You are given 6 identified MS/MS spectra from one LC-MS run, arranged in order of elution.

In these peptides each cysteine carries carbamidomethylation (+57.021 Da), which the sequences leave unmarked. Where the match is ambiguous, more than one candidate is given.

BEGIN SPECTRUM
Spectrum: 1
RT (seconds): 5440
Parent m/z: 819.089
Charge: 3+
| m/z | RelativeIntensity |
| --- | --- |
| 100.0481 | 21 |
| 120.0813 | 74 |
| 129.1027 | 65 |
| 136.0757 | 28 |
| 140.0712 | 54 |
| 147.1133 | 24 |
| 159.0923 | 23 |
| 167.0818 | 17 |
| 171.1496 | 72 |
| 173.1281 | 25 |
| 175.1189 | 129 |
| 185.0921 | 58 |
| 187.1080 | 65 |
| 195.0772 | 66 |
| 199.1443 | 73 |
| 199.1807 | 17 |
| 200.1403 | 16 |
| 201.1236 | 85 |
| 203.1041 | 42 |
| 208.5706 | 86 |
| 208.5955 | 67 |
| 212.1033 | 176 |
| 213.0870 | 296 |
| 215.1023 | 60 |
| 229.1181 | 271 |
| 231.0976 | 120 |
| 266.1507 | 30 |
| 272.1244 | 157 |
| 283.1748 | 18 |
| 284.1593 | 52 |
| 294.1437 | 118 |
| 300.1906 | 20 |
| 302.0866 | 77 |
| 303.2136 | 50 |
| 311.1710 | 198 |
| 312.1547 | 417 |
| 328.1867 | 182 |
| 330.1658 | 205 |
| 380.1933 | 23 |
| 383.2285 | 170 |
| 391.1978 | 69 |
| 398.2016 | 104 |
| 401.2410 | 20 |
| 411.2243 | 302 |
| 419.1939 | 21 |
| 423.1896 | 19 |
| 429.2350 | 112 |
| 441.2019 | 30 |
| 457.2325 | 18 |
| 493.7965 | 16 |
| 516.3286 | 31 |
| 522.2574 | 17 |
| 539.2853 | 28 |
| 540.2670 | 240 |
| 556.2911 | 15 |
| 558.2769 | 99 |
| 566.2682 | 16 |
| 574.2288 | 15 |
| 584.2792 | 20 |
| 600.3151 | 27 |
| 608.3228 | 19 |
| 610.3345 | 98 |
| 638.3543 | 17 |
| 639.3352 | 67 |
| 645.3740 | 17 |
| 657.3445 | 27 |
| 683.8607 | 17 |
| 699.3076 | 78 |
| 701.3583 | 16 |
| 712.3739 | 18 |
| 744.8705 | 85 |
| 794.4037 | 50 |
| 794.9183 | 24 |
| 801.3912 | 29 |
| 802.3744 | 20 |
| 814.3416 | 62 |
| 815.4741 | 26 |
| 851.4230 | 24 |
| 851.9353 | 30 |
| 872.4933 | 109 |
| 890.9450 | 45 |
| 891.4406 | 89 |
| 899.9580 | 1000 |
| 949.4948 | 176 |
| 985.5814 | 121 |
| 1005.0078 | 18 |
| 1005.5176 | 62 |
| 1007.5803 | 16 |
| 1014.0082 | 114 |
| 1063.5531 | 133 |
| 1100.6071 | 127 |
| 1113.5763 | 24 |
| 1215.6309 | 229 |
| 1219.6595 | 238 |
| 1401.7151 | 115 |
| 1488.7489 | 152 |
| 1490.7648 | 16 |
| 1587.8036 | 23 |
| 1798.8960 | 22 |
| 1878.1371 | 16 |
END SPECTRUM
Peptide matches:
- ETVVEVPNVSWN(+0.98)DIGGLENVKR | almost certain, 99%
Calculated monoisotopic mass: 2454.2391 Da; Order taken from the database: E1-T2, G16-L17, N19-V20
Peak annotations: 175.1189 = y1, 303.2136 = y2, 516.3286 = y4, 645.3740 = y5, 815.4741 = y7, 872.4933 = y8, 985.5814 = y9, 1100.6071 = y10, 1215.6309 = y11, 608.3228 = y11^2+, 1401.7151 = y12, 701.3583 = y12^2+, 1488.7489 = y13, 744.8705 = y13^2+, 1587.8036 = y14, 794.4037 = y14^2+, 851.4230 = y15^2+, 1798.8960 = y16, 899.9580 = y16^2+, 949.4948 = y17^2+, 1014.0082 = y18^2+, 1063.5531 = y19^2+, 231.0976 = b2, 330.1658 = b3, 429.2350 = b4, 558.2769 = b5, 657.3445 = b6, 890.9450 = y16-18^2+, 891.4406 = y16-17^2+, 1005.0078 = y18-18^2+, 213.0870 = b2-18, 312.1547 = b3-18, 411.2243 = b4-18, 540.2670 = b5-18, 639.3352 = b6-18, 203.1041 = a2, 401.2410 = a4, 171.1496 = internal VV-28, 173.1281 = internal TV-28, 187.1080 = internal VS, 199.1443 = internal VV, 201.1236 = internal TV, 212.1033 = internal PN, 229.1181 = internal VE, 300.1906 = internal TVV, 311.1710 = internal VPN, 328.1867 = internal VVE, 398.2016 = internal PNVS, 584.2792 = internal PNVSW, 699.3076 = internal PNVSWN(+0.98), 159.0923 = immonium W

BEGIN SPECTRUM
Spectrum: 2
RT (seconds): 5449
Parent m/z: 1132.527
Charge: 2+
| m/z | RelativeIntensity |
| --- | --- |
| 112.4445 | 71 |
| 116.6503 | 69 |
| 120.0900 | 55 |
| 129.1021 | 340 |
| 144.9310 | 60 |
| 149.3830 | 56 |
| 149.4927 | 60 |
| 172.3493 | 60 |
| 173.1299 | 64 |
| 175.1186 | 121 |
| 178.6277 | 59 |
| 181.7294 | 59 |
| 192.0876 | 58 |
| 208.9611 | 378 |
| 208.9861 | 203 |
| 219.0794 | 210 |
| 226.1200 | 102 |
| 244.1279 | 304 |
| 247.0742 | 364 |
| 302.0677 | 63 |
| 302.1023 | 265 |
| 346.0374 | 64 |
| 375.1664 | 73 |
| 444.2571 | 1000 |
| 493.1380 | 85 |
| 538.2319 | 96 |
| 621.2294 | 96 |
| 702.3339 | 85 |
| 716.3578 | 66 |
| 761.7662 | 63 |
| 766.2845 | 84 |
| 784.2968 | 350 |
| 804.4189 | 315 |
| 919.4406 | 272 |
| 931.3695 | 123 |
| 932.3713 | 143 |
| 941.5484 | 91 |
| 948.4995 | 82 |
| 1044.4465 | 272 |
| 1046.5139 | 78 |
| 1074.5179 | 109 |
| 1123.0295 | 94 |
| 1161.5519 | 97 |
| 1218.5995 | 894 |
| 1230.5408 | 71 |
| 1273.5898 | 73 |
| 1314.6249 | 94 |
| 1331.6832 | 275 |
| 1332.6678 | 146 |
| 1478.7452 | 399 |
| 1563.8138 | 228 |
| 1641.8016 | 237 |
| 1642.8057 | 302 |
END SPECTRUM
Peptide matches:
- DMMDKYFIGEIDSSSVPATR at M+2 | almost certain, 99%
Calculated monoisotopic mass: 2261.0344 Da; Protein's organism: Arabidopsis thaliana; Order taken from the database: D1-M2, M3-D4, S13-V16, P17-T19
Peak annotations: 175.1186 = y1, 444.2571 = y4, 804.4189 = y8, 919.4406 = y9, 1161.5519 = y11, 1218.5995 = y12, 1331.6832 = y13, 1478.7452 = y14, 1641.8016 = y15, 247.0742 = b2, 493.1380 = b4, 621.2294 = b5, 784.2968 = b6, 931.3695 = b7, 1044.4465 = b8, 1230.5408 = b10, 766.2845 = b6-18, 219.0794 = a2, 1123.0295 = parent-17^2+, 244.1279 = internal DK, 375.1664 = internal MDK, 538.2319 = internal MDKY, 932.3713 = b7 isotope, 1642.8057 = y15 isotope

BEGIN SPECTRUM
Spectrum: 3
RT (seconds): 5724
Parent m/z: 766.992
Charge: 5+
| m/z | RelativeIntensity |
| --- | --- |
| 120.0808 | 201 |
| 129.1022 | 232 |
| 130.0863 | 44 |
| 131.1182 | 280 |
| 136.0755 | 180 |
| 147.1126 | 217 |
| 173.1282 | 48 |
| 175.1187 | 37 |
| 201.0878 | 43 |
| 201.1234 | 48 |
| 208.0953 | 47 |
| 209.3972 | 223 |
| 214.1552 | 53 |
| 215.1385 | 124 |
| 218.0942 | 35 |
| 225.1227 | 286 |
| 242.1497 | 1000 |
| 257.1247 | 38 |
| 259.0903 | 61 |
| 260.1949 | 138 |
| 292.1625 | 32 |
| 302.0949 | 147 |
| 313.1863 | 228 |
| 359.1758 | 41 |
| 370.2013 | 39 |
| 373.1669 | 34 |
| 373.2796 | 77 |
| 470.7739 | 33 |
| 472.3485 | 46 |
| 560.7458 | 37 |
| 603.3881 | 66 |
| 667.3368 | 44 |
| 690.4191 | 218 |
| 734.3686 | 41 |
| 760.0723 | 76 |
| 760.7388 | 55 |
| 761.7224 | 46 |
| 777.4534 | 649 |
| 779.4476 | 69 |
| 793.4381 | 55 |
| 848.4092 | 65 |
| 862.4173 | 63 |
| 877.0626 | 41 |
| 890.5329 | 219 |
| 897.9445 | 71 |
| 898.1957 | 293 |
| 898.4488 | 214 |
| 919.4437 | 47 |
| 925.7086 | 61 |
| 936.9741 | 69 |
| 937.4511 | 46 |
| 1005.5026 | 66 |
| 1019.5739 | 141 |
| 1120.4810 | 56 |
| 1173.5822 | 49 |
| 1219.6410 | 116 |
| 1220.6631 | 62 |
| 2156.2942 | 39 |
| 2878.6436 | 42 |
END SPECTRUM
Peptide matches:
- IQAGPADKPM(+15.99)IYVEYKGEEKEFAAEEISSMVLIK at M+1 | highly likely, 90%
Calculated monoisotopic mass: 3828.9206 Da; Order taken from the database: I1-Q2, P5-K16, G17-A23, A24-E25
Peak annotations: 147.1126 = y1, 260.1949 = y2, 373.2796 = y3, 472.3485 = y4, 603.3881 = y5, 690.4191 = y6, 777.4534 = y7, 890.5329 = y8, 1019.5739 = y9, 1219.6410 = y11, 1005.5026 = y18^2+, 242.1497 = b2, 313.1863 = b3, 370.2013 = b4, 129.1022 = y1-18, 130.0863 = y1-17, 225.1227 = b2-17, 214.1552 = a2, 173.1282 = internal IS-28, 201.0878 = internal AE, 201.1234 = internal IS, 257.1247 = internal QAG, 259.0903 = internal EE, 292.1625 = internal YK, 120.0808 = immonium F, 136.0755 = immonium Y

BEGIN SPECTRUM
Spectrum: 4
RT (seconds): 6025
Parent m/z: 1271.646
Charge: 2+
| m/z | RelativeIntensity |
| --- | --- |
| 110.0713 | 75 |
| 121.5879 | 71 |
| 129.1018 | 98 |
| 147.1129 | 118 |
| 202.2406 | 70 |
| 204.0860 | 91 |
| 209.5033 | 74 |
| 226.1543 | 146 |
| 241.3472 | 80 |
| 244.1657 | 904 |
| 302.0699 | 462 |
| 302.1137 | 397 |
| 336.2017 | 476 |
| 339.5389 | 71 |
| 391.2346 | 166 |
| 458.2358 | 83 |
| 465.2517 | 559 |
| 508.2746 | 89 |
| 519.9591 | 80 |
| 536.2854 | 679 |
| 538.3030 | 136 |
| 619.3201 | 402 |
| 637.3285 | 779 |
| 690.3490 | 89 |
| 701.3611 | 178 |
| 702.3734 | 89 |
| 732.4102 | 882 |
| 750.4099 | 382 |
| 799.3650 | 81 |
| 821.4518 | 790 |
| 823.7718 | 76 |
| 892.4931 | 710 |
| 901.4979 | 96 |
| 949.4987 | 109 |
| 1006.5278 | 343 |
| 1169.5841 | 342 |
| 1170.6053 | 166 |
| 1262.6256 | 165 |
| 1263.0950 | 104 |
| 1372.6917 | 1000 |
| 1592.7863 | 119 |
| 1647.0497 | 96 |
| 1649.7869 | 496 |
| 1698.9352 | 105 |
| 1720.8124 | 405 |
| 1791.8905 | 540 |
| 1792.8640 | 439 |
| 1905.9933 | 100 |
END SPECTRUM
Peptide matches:
- VVHEATIAAGGYPSPLNYYFFPK at M+1 | almost certain, 99%
Calculated monoisotopic mass: 2540.2740 Da; Order taken from the database: V1-H3, P13-Y18
Peak annotations: 147.1129 = y1, 244.1657 = y2, 391.2346 = y3, 538.3030 = y4, 701.3611 = y5, 1372.6917 = y11, 1592.7863 = y13, 1649.7869 = y14, 1720.8124 = y15, 1791.8905 = y16, 336.2017 = b3, 465.2517 = b4, 536.2854 = b5, 637.3285 = b6, 750.4099 = b7, 821.4518 = b8, 892.4931 = b9, 949.4987 = b10, 1006.5278 = b11, 1169.5841 = b12, 129.1018 = y1-18, 226.1543 = y2-18, 619.3201 = b6-18, 732.4102 = b7-18, 1262.6256 = parent-17^2+, 110.0713 = immonium H

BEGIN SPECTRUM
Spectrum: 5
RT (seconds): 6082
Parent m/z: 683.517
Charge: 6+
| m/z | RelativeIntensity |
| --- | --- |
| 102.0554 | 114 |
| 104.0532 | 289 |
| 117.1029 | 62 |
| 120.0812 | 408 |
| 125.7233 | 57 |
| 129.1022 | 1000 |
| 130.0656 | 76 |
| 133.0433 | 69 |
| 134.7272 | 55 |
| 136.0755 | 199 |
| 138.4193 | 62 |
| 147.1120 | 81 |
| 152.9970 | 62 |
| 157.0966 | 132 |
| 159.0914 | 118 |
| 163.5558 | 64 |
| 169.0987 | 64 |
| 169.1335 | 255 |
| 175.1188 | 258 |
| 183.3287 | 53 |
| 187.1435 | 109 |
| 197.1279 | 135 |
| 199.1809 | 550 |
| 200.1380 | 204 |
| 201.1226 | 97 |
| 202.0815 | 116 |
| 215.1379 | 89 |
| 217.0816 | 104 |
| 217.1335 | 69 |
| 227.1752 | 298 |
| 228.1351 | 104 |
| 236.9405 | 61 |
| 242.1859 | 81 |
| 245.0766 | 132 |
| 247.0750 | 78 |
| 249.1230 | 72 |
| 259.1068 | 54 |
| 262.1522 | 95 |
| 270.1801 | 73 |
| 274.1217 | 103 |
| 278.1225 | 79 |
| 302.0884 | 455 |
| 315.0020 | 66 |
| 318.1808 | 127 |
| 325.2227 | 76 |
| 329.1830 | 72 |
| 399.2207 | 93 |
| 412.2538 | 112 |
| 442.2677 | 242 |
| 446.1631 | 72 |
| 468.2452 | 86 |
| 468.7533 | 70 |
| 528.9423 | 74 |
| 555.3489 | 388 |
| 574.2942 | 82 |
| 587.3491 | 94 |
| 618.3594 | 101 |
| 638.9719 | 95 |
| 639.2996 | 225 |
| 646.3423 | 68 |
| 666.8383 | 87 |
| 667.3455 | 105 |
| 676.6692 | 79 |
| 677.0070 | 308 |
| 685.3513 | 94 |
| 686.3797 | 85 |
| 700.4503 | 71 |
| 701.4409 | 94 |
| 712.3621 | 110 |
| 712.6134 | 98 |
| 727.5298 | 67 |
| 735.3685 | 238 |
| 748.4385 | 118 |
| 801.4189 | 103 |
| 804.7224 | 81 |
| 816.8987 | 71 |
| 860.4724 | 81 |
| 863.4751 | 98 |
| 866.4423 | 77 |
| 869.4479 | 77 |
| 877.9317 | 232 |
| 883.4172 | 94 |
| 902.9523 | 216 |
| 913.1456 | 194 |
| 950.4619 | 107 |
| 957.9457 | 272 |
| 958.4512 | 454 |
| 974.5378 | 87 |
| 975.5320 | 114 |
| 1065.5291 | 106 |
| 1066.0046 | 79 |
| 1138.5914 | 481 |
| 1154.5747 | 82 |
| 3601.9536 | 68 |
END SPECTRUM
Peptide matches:
- AKEILMDESNVQPVKSPVTICGDIHGQFHDLAELFR at M+2 | highly likely, 85%
Calculated monoisotopic mass: 4093.0401 Da; Order taken from the database: A1-K2, E8-K15, S16-T19, G22-I24, G26-Q27, F28-H29, A32-F35
Peak annotations: 175.1188 = y1, 318.1808 = y5^2+, 748.4385 = y6, 863.4751 = y7, 574.2942 = y9^2+, 666.8383 = y11^2+, 735.3685 = y12^2+, 877.9317 = y15^2+, 957.9457 = y16^2+, 638.9719 = y16^3+, 676.6692 = y17^3+, 804.7224 = y21^3+, 200.1380 = b2, 329.1830 = b3, 442.2677 = b4, 555.3489 = b5, 686.3797 = b6, 801.4189 = b7, 1154.5747 = y20-17^2+, 325.2227 = internal PVK, 412.2538 = internal PVKS, 102.0554 = immonium E, 104.0532 = immonium M, 120.0812 = immonium F, 133.0433 = immonium C(cam), 667.3455 = y11^2+ isotope, 677.0070 = y17^3+ isotope, 958.4512 = y16^2+ isotope

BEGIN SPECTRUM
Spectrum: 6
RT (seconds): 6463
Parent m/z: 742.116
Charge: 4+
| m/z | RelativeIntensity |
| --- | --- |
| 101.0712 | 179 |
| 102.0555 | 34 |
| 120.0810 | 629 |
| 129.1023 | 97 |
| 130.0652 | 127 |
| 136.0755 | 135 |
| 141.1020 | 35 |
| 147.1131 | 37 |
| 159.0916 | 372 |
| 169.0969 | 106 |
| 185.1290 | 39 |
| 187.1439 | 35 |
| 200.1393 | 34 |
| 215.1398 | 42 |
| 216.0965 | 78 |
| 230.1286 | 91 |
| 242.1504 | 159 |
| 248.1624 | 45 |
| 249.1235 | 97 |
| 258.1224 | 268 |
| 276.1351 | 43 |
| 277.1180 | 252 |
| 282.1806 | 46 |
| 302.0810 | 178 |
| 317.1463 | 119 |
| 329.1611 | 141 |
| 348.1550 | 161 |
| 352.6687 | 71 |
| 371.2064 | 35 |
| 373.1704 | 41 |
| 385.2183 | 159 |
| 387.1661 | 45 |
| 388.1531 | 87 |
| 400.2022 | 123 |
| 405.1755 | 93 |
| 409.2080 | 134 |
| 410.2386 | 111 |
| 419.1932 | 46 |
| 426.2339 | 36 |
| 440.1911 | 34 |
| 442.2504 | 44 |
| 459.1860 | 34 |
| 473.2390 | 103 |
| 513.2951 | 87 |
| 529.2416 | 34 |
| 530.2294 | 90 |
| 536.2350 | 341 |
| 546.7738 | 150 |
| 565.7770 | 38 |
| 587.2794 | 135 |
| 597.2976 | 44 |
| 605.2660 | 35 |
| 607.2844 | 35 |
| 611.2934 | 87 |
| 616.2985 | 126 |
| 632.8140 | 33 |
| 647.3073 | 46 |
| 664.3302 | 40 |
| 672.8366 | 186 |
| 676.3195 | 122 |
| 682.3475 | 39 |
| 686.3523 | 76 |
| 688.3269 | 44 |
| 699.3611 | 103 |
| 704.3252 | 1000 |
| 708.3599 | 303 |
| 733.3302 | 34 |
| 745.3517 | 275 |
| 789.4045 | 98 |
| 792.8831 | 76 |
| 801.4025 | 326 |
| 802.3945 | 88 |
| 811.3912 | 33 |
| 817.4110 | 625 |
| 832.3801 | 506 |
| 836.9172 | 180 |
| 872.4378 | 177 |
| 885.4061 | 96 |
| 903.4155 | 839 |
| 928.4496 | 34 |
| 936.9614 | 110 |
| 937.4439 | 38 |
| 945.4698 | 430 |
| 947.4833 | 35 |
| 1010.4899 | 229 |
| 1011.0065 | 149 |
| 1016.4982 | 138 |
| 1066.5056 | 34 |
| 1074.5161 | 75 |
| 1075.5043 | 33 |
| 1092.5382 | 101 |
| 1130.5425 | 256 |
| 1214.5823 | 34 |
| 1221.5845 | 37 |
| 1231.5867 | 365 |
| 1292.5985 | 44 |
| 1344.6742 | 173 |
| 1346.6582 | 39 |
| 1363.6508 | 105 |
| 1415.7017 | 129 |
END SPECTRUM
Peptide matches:
- KEDYPAIQFEAAWALTNIASGTSDHTK at M+1 | almost certain, 99%
Calculated monoisotopic mass: 2963.4301 Da; Protein's organism: Arabidopsis thaliana; Order taken from the database: K1-D3, S23-D24
Peak annotations: 147.1131 = y1, 248.1624 = y2, 385.2183 = y3, 587.2794 = y5, 688.3269 = y6, 745.3517 = y7, 249.1235 = y7^3+, 832.3801 = y8, 903.4155 = y9, 1016.4982 = y10, 1130.5425 = y11, 565.7770 = y11^2+, 1231.5867 = y12, 616.2985 = y12^2+, 1344.6742 = y13, 672.8366 = y13^2+, 1415.7017 = y14, 708.3599 = y14^2+, 801.4025 = y15^2+, 836.9172 = y16^2+, 872.4378 = y17^2+, 936.9614 = y18^2+, 1010.4899 = y19^2+, 1074.5161 = y20^2+, 373.1704 = b3, 536.2350 = b4, 317.1463 = b5^2+, 704.3252 = b6, 352.6687 = b6^2+, 817.4110 = b7, 409.2080 = b7^2+, 945.4698 = b8, 473.2390 = b8^2+, 1092.5382 = b9, 546.7738 = b9^2+, 1221.5845 = b10, 611.2934 = b10^2+, 1292.5985 = b11, 1363.6508 = b12, 129.1023 = y1-18, 885.4061 = y9-18, 1214.5823 = y12-17, 607.2844 = y12-18^2+, 664.3302 = y13-17^2+, 699.3611 = y14-18^2+, 792.8831 = y15-17^2+, 400.2022 = b7-18^2+, 928.4496 = b8-17, 1075.5043 = b9-17, 141.1020 = internal PA-28, 169.0969 = internal PA, 185.1290 = internal AI, 187.1439 = internal LT-28, 215.1398 = internal LT, 216.0965 = internal TN, 230.1286 = internal AW-28, 242.1504 = internal IQ, 258.1224 = internal AW, 276.1351 = internal QF, 277.1180 = internal FE, 282.1806 = internal PAI, 329.1611 = internal AAW, 348.1550 = internal FEA, 371.2064 = internal WAL, 387.1661 = internal QFE-18, 405.1755 = internal QFE, 410.2386 = internal PAIQ, 419.1932 = internal FEAA, 686.3523 = internal PAIQFE, 101.0712 = immonium Q, 102.0555 = immonium E, 120.0810 = immonium F, 136.0755 = immonium Y, 159.0916 = immonium W

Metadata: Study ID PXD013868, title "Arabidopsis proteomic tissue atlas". Sample organism: Arabidopsis thaliana. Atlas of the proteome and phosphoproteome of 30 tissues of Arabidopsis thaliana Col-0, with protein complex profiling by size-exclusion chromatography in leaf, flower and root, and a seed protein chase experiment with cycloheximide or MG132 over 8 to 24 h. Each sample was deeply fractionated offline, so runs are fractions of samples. Conditions of this sample: strain: Columbia-0; genotype: wild type. Proteins were cut into peptides with trypsin. Acquisition details: instrument Q Exactive HF, fragmentation HCD.